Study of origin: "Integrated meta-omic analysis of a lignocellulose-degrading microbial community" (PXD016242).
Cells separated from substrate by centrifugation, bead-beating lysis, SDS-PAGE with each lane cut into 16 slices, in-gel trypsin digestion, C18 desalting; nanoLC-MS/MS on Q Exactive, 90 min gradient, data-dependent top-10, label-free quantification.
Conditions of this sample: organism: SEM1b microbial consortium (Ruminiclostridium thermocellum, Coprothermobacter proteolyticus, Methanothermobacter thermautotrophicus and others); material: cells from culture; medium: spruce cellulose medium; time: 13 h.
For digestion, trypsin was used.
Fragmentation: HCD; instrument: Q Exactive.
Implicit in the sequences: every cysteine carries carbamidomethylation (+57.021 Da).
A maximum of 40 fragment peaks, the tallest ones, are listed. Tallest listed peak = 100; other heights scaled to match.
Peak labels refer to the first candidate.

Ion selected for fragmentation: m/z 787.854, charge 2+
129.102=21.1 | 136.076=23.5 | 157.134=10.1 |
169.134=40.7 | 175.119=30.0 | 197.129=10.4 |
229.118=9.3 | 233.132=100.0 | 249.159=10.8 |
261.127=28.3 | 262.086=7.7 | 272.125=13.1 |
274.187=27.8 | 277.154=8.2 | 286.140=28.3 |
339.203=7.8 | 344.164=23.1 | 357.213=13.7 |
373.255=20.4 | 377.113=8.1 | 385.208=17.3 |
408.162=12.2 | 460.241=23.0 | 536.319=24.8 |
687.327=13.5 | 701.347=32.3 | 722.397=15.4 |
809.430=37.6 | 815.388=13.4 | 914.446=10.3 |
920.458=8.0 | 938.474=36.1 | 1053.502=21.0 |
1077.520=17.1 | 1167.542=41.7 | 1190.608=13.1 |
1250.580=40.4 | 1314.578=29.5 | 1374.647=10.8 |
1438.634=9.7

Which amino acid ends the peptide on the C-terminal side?
Arginine [R].

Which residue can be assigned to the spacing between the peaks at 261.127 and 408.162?
gap=147.035; residue=methionine (M) with oxidation; residue mass=147.035

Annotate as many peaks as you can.
- 175.119: y(1) +R
- 274.187: y(2) +V
- 373.255: y(3) +V
- 536.319: y(4) +Y
- 722.397: y(5) +W
- 809.430: y(6) +S
- 938.474: y(7) +E
- 1053.502: y(8) +D
- 1167.542: y(9) +N
- 1314.578: y(10) +M[+15.9949]
- 261.127: b(2) +M[+15.9949]I
- 408.162: b(3) +M[+15.9949]
- 920.458: y(7)-18
- 1250.580: y(10)-64
- 197.129: b(2)-64
- 344.164: b(3)-64
- 233.132: a(2)
- 262.086: int. M[+15.9949]N
- 377.113: int. M[+15.9949]ND
- 136.076: imm(Y)

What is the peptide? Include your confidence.
M[+15.9949]IM[+15.9949]NDESWYVVR
Match confidence: very high
Also possible: -